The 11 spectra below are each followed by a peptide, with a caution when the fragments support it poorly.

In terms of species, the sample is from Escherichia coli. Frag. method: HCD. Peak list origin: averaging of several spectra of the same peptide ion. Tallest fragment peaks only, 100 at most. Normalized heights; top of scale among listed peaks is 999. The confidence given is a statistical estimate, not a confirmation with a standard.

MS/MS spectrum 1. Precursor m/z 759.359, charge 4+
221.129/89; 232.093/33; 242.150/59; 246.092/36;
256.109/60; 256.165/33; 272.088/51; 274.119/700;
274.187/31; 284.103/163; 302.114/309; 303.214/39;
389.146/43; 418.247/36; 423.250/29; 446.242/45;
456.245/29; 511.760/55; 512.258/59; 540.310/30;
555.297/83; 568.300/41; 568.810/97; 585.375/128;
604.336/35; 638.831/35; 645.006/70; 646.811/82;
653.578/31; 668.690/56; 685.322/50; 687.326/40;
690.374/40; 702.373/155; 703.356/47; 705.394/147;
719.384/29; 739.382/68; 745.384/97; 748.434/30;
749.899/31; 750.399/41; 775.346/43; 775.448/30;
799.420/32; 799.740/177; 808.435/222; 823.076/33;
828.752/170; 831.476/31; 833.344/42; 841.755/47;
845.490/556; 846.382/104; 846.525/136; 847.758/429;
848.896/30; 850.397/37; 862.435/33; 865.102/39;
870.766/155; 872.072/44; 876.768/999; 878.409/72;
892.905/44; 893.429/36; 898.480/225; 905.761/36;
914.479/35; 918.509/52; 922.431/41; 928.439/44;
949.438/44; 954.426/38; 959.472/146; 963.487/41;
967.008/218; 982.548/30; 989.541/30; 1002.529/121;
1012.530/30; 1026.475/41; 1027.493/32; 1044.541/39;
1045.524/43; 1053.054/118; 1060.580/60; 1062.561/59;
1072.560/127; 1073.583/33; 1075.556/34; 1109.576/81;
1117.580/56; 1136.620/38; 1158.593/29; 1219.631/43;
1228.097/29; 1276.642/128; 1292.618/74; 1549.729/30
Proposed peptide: DWSGSY(cam)ETAHYMLGTAAGPHPYPTIVR
Estimated probability: 0.90
Could also be: none close
Peaks accounted for: 232.093 -> int. SGS, 274.119 -> a2+, 274.187 -> y2+, 284.103 -> b2-H2O+, 302.114 -> b2+, 389.146 -> b3+, 423.250 -> y7++, 540.310 -> y9++, 568.810 -> y10++, 585.375 -> y5+, 604.336 -> y11++, 690.374 -> y13++, 748.434 -> y6+, 845.490 -> y7+, 982.548 -> y8+, 1062.561 -> y9-NH3+, 1136.620 -> y10+

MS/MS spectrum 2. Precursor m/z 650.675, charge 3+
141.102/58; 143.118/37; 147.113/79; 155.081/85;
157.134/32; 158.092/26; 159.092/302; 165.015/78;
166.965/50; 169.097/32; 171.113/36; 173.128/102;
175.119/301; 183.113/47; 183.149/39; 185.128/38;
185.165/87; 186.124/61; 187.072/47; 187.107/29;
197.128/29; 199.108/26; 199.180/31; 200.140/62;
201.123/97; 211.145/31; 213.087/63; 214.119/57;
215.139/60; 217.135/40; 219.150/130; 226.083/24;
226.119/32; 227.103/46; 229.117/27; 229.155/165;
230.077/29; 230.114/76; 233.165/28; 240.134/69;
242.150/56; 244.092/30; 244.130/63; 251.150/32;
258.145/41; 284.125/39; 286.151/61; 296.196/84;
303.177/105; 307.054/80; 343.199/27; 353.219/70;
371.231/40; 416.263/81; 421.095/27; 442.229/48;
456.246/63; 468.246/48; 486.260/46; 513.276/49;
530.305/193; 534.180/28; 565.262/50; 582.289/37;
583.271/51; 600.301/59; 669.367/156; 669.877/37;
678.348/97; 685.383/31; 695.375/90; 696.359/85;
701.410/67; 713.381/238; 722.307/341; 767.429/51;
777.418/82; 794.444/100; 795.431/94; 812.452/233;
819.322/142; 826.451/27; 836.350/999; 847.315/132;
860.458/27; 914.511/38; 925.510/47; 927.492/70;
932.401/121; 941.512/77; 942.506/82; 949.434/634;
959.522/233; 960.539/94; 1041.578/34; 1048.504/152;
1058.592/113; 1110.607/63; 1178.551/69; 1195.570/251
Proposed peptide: EKLDNLVFVINC(diox)NLQR
Estimated probability: 0.99
Could also be: none close
Peaks accounted for: 158.092 -> y1-NH3+, 175.119 -> y1+, 240.134 -> b2-H2O+, 258.145 -> b2+, 286.151 -> y2-NH3+, 303.177 -> y2+, 353.219 -> b3-H2O+, 371.231 -> b3+, 416.263 -> y3+, 442.229 -> int. DNLV, 456.246 -> int. LDNL, 468.246 -> b4-H2O+, 486.260 -> b4+, 513.276 -> y4-NH3+, 530.305 -> y4+, 582.289 -> b5-H2O+, 583.271 -> b5-NH3+, 600.301 -> b5+, 685.383 -> a6+, 695.375 -> b6-H2O+, 696.359 -> b6-NH3+, 713.381 -> b6+, 794.444 -> b7-H2O+, 795.431 -> b7-NH3+, 812.452 -> b7+, 941.512 -> b8-H2O+, 942.506 -> b8-NH3+, 959.522 -> b8+, 960.539 -> b8+ isotope, 1041.578 -> b9-NH3+, 1058.592 -> b9+

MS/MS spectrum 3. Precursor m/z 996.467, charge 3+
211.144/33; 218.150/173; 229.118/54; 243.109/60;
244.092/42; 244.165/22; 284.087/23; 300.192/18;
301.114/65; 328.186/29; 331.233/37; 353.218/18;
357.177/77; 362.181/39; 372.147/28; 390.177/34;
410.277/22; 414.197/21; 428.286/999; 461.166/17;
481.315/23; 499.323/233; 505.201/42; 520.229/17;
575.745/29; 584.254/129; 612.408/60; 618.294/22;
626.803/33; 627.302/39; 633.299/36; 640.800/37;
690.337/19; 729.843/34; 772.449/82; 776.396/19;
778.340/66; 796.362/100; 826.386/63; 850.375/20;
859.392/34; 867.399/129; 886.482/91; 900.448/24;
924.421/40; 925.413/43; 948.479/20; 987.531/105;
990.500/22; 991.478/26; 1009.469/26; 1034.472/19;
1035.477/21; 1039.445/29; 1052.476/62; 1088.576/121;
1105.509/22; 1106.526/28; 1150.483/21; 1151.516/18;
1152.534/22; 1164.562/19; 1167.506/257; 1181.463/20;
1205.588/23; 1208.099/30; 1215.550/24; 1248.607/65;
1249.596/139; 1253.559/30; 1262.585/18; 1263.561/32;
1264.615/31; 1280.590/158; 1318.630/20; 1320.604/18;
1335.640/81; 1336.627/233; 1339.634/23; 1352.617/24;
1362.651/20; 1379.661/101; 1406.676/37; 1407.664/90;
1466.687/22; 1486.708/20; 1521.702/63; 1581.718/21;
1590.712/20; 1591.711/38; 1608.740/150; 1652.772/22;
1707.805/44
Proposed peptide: GANFDKYAGQDIVSNASC(cm)TTNC(cam)LAPLAK
Estimated probability: 0.99
Could also be: none close
Peaks accounted for: 211.144 -> int. PL, 218.150 -> y2+, 229.118 -> int. DI, 243.109 -> b3+, 244.092 -> int. QD, 300.192 -> int. IVS, 301.114 -> int. GQD, 328.186 -> int. DIV, 331.233 -> y3+, 353.218 -> int. APLA, 357.177 -> int. QDI, 362.181 -> a4+, 372.147 -> int. AGQD, 390.177 -> b4+, 410.277 -> y4-H2O+, 414.197 -> int. GQDI, 428.286 -> y4+, 499.323 -> y5+, 505.201 -> b5+, 575.745 -> b11-NH3++, 584.254 -> b11++, 612.408 -> y6+, 633.299 -> b6+, 640.800 -> b12++, 690.337 -> b13++, 796.362 -> b7+, 826.386 -> b16++, 850.375 -> b8-NH3+, 867.399 -> b8+, 886.482 -> y8+, 924.421 -> b9+, 925.413 -> b9+ isotope, 987.531 -> y9+, 1034.472 -> b10-H2O+, 1035.477 -> b10-H2O+ isotope, 1052.476 -> b10+, 1088.576 -> y10+, 1150.483 -> b11-NH3+, 1167.506 -> b11+, 1249.596 -> y11+, 1262.585 -> b12-H2O+, 1263.561 -> b12-NH3+, 1280.590 -> b12+, 1336.627 -> y12+, 1379.661 -> b13+, 1407.664 -> y13+, 1466.687 -> b14+, 1521.702 -> y14+, 1590.712 -> y15-H2O+, 1591.711 -> y15-NH3+, 1608.740 -> y15+, 1707.805 -> y16+

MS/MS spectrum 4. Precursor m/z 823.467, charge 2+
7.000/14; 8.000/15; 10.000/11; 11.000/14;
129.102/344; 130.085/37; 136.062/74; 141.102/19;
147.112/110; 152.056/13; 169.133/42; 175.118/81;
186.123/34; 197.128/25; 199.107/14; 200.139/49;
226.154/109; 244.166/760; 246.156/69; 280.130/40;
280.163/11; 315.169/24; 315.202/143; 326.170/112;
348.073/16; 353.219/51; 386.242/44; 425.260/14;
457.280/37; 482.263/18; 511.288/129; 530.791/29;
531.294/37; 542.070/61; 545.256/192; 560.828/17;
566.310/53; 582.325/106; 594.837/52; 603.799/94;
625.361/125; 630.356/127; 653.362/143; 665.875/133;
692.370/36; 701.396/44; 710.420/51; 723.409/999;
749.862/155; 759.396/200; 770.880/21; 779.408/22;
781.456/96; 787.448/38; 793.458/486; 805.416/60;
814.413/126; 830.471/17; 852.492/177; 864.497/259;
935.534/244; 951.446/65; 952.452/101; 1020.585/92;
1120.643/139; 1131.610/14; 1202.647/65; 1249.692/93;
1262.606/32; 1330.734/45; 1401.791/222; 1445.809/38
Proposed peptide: AKPVEK(cm)AAPAPAAAAPK
Estimated probability: 0.99
Could also be: none close
Peaks accounted for: 129.102 -> y1-H2O+, 130.085 -> y1-NH3+, 147.112 -> y1+, 200.139 -> b2+, 226.154 -> y2-H2O+, 244.166 -> y2+, 280.163 -> b3-NH3+, 315.202 -> y3+, 326.170 -> int. PVE, 386.242 -> y4+, 457.280 -> y5+, 511.288 -> b10++, 625.361 -> y7+, 793.458 -> y9+, 864.497 -> y10+, 935.534 -> y11+

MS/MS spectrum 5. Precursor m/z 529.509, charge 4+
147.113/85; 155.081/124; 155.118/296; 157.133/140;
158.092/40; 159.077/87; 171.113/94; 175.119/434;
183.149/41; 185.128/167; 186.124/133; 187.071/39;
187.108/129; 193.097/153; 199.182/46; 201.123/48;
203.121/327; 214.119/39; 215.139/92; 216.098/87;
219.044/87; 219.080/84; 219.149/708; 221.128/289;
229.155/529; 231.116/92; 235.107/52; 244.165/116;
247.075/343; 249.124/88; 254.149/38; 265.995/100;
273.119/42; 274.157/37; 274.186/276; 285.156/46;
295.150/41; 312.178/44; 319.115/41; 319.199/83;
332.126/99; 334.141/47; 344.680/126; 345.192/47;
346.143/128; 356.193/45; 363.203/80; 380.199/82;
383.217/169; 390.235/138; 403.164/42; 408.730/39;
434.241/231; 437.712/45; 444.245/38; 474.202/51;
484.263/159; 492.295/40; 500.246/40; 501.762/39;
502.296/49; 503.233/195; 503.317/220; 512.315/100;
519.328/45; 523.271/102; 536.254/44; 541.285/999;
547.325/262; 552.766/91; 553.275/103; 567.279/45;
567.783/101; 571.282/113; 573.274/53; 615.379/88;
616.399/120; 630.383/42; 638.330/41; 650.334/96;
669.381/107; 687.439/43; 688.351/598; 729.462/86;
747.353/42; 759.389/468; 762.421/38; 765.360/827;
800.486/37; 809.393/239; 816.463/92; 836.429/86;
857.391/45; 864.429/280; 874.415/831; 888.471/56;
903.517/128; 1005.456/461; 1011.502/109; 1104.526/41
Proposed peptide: KYAALCDVFVMDAFGTAHR
Estimated probability: 0.99
Could also be: none close
Peaks accounted for: 157.133 -> int. AL-CO, 158.092 -> y1-NH3+, 159.077 -> int. GT, 175.119 -> y1+, 185.128 -> int. AL, 187.071 -> int. DA, 203.121 -> int. VM-CO, 219.044 -> int. CD, 219.080 -> int. MD-CO, 231.116 -> int. VM, 235.107 -> int. YA, 247.075 -> int. MD, 295.150 -> y2-NH3+, 312.178 -> y2+, 332.126 -> int. LCD, 334.141 -> int. DAF, 344.680 -> y6++, 345.192 -> b3-H2O+, 346.143 -> int. VMD, 363.203 -> b3+, 380.199 -> y7++, 383.217 -> y3+, 403.164 -> int. ALCD, 434.241 -> b4+, 437.712 -> y8++, 484.263 -> y4+, 503.233 -> y9++, 519.328 -> a5+, 523.271 -> y5-H2O+, 541.285 -> y5+, 547.325 -> b5+, 552.766 -> y10++, 553.275 -> y10++ isotope, 650.334 -> b6+, 688.351 -> y6+, 747.353 -> b7-H2O+, 759.389 -> y7+, 765.360 -> b7+, 836.429 -> a8+, 857.391 -> y8-NH3+, 864.429 -> b8+, 874.415 -> y8+, 1005.456 -> y9+, 1011.502 -> b9+, 1104.526 -> y10+

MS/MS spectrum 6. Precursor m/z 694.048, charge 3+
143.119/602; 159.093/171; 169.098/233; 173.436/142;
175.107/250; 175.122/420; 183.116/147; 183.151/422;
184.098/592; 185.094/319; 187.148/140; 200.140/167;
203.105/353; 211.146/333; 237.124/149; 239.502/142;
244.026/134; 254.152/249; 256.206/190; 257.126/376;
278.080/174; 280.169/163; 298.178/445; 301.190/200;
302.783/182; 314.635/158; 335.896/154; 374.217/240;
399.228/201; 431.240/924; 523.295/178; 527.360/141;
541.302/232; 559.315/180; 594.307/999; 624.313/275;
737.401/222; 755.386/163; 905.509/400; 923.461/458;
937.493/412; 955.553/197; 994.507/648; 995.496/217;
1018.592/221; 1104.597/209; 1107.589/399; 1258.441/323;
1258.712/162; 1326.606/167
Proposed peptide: TTLTAAITTVLAK(succ)TYGGAAR
Estimated probability: 0.90
Could also be: none close
Peaks accounted for: 175.107 -> a2+, 175.122 -> y1+, 185.094 -> b2-H2O+, 203.105 -> b2+, 257.126 -> int. GGAA, 298.178 -> b3-H2O+, 374.217 -> y4+, 399.228 -> b4-H2O+, 431.240 -> y5+, 541.302 -> b6-H2O+, 559.315 -> b6+, 594.307 -> y6+, 923.461 -> y8+, 955.553 -> b10-H2O+, 994.507 -> y9+, 995.496 -> y9+ isotope, 1107.589 -> y10+

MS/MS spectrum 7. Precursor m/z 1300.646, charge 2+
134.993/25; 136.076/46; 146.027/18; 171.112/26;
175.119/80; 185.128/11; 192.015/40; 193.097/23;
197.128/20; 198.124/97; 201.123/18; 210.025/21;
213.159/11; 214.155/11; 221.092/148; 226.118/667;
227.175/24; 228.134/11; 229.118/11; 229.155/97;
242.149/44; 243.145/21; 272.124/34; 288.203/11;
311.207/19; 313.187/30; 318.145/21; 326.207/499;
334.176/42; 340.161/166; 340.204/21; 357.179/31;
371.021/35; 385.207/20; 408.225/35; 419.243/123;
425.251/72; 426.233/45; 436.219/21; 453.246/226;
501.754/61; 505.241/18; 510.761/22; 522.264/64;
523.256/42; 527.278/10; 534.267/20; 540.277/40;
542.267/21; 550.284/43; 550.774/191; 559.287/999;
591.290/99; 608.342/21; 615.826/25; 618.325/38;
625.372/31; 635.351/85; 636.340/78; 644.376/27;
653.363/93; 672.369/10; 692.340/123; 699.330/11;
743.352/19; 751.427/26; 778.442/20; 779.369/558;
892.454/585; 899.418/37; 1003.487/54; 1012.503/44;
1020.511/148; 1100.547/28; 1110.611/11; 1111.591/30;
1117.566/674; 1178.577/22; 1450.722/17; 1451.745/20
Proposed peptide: GTQAQFIM(ox)EKYGIPQISTGDMLR
Estimated probability: 0.98
Could also be: none close
Peaks accounted for: 136.076 -> Imm-Y, 175.119 -> y1+, 288.203 -> y2+, 334.176 -> int. YGI, 340.161 -> b4-H2O+, 419.243 -> y3+, 426.233 -> int. PQIS, 527.278 -> int. PQIST, 534.267 -> y4+, 591.290 -> y5+, 615.826 -> y11++, 692.340 -> y6+, 779.369 -> y7+, 892.454 -> y8+, 1003.487 -> y9-NH3+, 1020.511 -> y9+, 1100.547 -> y10-NH3+, 1117.566 -> y10+, 1450.722 -> y13+, 1451.745 -> y13+ isotope

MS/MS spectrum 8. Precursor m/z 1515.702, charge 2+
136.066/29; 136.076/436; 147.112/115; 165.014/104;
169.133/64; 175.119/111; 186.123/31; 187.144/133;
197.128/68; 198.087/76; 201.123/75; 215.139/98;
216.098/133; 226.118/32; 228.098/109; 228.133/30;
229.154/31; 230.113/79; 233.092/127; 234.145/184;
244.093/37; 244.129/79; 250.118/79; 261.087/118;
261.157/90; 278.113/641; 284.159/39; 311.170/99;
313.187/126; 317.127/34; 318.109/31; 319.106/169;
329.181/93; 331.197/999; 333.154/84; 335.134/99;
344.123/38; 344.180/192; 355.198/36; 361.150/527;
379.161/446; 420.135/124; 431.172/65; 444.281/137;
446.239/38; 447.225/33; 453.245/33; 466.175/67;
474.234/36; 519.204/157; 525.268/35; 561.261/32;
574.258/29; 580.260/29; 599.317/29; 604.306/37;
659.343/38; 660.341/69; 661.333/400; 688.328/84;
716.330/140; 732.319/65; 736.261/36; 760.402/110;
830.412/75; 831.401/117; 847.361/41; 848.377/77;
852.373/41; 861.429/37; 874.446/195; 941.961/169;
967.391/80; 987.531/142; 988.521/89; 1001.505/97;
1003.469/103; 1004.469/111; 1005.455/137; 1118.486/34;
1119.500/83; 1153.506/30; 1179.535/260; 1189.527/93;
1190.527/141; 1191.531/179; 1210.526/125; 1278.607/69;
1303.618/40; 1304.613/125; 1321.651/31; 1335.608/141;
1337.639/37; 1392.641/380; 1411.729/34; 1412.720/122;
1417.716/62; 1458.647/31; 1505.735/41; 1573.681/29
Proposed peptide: SVVC(cam)IDDGVNAQGEPSPGGTCLNVGC(cam)IPSK
Estimated probability: 0.90
Could also be: none close
Peaks accounted for: 147.112 -> y1+, 198.087 -> int. GGT-H2O, 216.098 -> int. GGT, 234.145 -> y2+, 313.187 -> y3-H2O+, 317.127 -> int. VGC(cam), 319.106 -> int. GGTC, 331.197 -> y3+, 431.172 -> int. NVGC(cam), 444.281 -> y4+, 604.306 -> y5+, 661.333 -> y6+, 760.402 -> y7+, 874.446 -> y8+, 987.531 -> y9+, 988.521 -> y9+ isotope

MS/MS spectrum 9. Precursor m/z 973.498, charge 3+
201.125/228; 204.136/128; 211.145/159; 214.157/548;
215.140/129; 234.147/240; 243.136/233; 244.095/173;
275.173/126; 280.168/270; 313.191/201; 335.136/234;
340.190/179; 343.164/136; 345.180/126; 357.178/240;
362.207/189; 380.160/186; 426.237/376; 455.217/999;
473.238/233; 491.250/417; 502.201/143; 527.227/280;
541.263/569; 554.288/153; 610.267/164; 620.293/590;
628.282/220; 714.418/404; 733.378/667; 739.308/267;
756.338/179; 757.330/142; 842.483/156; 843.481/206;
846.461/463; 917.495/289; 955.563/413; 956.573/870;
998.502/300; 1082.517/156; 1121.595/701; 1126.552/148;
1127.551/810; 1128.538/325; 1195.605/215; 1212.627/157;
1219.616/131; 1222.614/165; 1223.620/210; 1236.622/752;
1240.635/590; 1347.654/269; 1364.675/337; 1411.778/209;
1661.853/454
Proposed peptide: (cam)-QPNFTEKLELPSLQDFGALLEEQSK
Estimated probability: 0.80
Could also be: QPNFTE(cam)KLELPSLQDFGALLEEQSK, 0.10
Peaks accounted for, taking the likeliest candidate: 201.125 -> int. SL, 211.145 -> int. LP, 215.140 -> int. LE-CO, 234.147 -> y2+, 243.136 -> int. LE, 244.095 -> int. QD, 340.190 -> int. ELP, 345.180 -> y3-NH3+, 357.178 -> int. LQD, 362.207 -> y3+, 380.160 -> b3-NH3+, 426.237 -> int. PSLQ, 473.238 -> y4-H2O+, 491.250 -> y4+, 527.227 -> b4-NH3+, 541.263 -> int. PSLQD, 620.293 -> y5+, 628.282 -> b5-NH3+, 733.378 -> y6+, 756.338 -> b6-H2O+, 757.330 -> b6-NH3+, 846.461 -> y7+, 917.495 -> y8+, 998.502 -> b8-NH3+, 1121.595 -> y10+, 1126.552 -> b9-H2O+, 1127.551 -> b9-NH3+, 1128.538 -> b9-NH3+ isotope, 1236.622 -> y11+, 1240.635 -> b10-NH3+, 1347.654 -> y12-NH3+, 1364.675 -> y12+, 1661.853 -> y15+

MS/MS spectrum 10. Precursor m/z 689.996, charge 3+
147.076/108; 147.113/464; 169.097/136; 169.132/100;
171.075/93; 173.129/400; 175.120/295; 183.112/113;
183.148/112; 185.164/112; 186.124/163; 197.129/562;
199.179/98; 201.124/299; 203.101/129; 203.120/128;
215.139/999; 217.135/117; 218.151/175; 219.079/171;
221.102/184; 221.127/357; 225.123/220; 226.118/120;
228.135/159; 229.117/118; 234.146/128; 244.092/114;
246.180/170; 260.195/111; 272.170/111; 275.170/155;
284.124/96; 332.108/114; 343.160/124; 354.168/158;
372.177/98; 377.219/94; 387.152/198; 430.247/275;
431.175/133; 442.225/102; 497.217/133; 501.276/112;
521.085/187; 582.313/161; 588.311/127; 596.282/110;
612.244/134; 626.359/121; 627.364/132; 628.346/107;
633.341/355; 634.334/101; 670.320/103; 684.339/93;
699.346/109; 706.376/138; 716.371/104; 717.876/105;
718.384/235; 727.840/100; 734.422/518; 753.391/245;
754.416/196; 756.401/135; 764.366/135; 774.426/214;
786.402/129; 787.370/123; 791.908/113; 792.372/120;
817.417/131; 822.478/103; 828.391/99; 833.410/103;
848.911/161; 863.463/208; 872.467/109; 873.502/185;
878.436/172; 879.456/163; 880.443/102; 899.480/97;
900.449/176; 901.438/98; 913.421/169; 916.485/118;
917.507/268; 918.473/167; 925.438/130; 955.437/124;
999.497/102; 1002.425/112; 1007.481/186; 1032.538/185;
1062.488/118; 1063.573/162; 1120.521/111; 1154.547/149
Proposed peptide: EIELEDK(cam)FENMGAQMVK
Estimated probability: 0.70
Could also be: EIELED(cam)KFENMGAQMVK, 0.15; EIELE(cam)DKFENMGAQMVK, 0.05
Peaks accounted for, taking the likeliest candidate: 147.113 -> y1+, 215.139 -> a2+, 225.123 -> b2-H2O+, 246.180 -> y2+, 354.168 -> b3-H2O+, 372.177 -> b3+, 377.219 -> y3+, 596.282 -> b5-H2O+, 633.341 -> y6+, 634.334 -> y6+ isotope, 670.320 -> y11++, 684.339 -> parent-NH3+++, 727.840 -> y12++, 764.366 -> y7+, 792.372 -> y13++, 848.911 -> y14++, 878.436 -> y8+, 913.421 -> y15++, 1007.481 -> y9+, 1154.547 -> y10+

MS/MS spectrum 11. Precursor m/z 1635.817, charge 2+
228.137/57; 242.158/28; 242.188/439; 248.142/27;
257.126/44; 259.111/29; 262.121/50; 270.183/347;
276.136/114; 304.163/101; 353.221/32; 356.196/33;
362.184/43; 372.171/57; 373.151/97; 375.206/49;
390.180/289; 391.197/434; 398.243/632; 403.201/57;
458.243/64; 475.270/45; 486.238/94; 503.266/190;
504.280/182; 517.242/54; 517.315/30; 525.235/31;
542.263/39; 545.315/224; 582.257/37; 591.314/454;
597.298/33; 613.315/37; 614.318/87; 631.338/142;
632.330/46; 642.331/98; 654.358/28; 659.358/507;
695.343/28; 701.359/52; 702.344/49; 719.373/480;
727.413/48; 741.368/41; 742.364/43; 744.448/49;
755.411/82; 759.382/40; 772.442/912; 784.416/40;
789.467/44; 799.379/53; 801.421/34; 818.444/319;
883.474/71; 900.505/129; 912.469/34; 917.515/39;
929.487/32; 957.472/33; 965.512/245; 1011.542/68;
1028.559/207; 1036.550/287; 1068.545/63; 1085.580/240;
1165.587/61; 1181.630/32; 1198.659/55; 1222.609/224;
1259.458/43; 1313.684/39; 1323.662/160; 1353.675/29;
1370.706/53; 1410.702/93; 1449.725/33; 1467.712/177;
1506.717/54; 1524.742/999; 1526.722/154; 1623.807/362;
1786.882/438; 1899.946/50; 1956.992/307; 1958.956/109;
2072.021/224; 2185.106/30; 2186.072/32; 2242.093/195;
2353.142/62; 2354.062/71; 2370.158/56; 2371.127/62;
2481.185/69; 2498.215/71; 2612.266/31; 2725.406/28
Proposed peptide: (cm)-LVQFNIQQGIDGLYVGGSTGEAFVQSLSER
Estimated probability: 0.99
Could also be: none close
Peaks accounted for: 228.137 -> int. VQ, 248.142 -> int. QF-CO, 257.126 -> int. QQ, 262.121 -> int. FN, 276.136 -> int. QF, 304.163 -> y2+, 356.196 -> int. NIQ, 375.206 -> int. VQF, 390.180 -> int. QFN, 391.197 -> y3+, 503.266 -> int. QFNI, 504.280 -> y4+, 591.314 -> y5+, 642.331 -> b5-H2O+, 701.359 -> y6-H2O+, 702.344 -> y6-NH3+, 719.373 -> y6+, 755.411 -> b6-H2O+, 801.421 -> y7-NH3+, 818.444 -> y7+, 883.474 -> b7-H2O+, 965.512 -> y8+, 1011.542 -> b8-H2O+, 1036.550 -> y9+, 1068.545 -> b9-H2O+, 1165.587 -> y10+, 1181.630 -> b10-H2O+, 1222.609 -> y11+, 1323.662 -> y12+, 1353.675 -> b12-H2O+, 1410.702 -> y13+, 1449.725 -> y14-H2O+, 1467.712 -> y14+, 1506.717 -> y15-H2O+, 1524.742 -> y15+, 1623.807 -> y16+, 1786.882 -> y17+, 1899.946 -> y18+, 1956.992 -> y19+, 2072.021 -> y20+, 2185.106 -> y21+, 2242.093 -> y22+, 2353.142 -> y23-NH3+, 2370.158 -> y23+, 2371.127 -> y23+ isotope, 2481.185 -> y24-NH3+, 2498.215 -> y24+, 2725.406 -> y26+